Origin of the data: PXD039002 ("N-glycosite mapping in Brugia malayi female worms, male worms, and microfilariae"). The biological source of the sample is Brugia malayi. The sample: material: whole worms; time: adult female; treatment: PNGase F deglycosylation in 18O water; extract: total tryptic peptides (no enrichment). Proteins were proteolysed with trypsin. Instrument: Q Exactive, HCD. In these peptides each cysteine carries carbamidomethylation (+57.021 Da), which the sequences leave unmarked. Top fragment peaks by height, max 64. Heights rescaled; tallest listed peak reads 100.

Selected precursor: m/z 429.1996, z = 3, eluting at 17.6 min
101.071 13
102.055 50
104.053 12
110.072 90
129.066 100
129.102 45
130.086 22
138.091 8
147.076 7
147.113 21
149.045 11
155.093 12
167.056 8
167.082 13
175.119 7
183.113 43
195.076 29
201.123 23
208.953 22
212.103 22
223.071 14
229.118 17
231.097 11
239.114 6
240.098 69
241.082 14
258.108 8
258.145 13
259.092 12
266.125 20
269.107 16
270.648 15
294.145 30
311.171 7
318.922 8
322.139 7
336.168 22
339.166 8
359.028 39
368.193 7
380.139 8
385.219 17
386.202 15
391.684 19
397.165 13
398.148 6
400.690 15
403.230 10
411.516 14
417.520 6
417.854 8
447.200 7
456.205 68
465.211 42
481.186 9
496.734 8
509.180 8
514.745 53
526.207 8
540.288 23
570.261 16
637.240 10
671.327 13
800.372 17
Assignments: 147.113 y1, 138.091 y2 2+, 403.230 y3, 540.288 y4, 270.648 y4 2+, 671.327 y5, 336.168 y5 2+, 800.372 y6, 400.690 y6 2+, 465.211 y7 2+, 514.745 y8 2+, 258.108 b2, 129.102 y1-H2O, 130.086 y1-NH3, 258.145 y2-NH3, 385.219 y3-H2O, 386.202 y3-NH3, 391.684 y6-H2O 2+, 456.205 y7-H2O 2+, 570.261 y9-NH3 2+, 240.098 b2-H2O, 241.082 b2-NH3, 339.166 b3-H2O, 102.055 a1, 201.123 internal-VE-CO, 229.118 internal-VE, 231.097 internal-EE-CO, 259.092 internal-EE, 266.125 internal-HQ, 269.107 internal-MH, 380.139 internal-EMH-H2O, 397.165 internal-MHQ, 398.148 internal-EMH, 526.207 internal-EMHQ, 101.071 imm. Q, 104.053 imm. M, 110.072 imm. H
Match: EQVEEMHQQK 99%
Mods: none | Mass error: +0.1 ppm | Intensity explained: 65% | Bond coverage: 8 of 9 | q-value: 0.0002 | Organism: Brugia malayi | Order not fixed by the main ion series: E1-Q2